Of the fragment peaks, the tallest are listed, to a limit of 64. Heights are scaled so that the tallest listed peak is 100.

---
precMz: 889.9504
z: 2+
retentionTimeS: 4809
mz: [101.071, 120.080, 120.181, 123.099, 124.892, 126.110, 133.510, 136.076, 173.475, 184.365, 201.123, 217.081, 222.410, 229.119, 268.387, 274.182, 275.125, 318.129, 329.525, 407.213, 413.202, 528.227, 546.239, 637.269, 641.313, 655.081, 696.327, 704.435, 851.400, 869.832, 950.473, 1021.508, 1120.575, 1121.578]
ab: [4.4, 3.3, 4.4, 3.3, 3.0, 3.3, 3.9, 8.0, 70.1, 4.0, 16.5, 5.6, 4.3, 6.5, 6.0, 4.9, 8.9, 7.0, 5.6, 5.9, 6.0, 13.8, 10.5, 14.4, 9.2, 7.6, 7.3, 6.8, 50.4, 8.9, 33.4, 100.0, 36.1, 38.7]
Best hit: DITDTLVAVTISEGAHH 0.90
Modifications: none | Precursor error: +0.9 ppm | Matched intensity: 67% | Backbone bonds with an ion: 7 of 16 | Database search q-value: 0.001 | From protein: Lysosomal Pro-X carboxypeptidase (PRCP, P42785) | Position in protein: 440-456 | Species: Homo sapiens | Neutral mass: 1777.886 Da | Residues whose order the peaks leave open: D1-I2, T3-T5, T10-I11, S12-H17
Fragment matches: 637.269 [y6] | 851.400 [y8] | 950.473 [y9] | 1021.508 [y10] | 1120.575 [y11] | 229.119 [b2] | 546.239 [b5] | 275.125 [y2-H2O] | 528.227 [b5-H2O] | 641.313 [b6-H2O] | 201.123 [a2] | 217.081 [internal-TD] | 318.129 [internal-TDT] | 1121.578 [y11 M+1]

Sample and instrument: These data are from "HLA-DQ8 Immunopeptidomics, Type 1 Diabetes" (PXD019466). Sample species: Homo sapiens. Peptides presented by HLA-DQ8 were immunopurified from one EBV-transformed B lymphoblastoid cell line to identify linear, spliced and modified peptides. The design is a single sample split into HPLC fractions, with no comparison between conditions. Conditions of this sample: material: B lymphoblastoid cells (EBV-transformed), HLA-DQ8 immunopurified peptides; extract: anti-HLA-DQ immunoaffinity, acid elution. Take into account that no protease digestion was applied to these peptides. The instrument used was Orbitrap Fusion.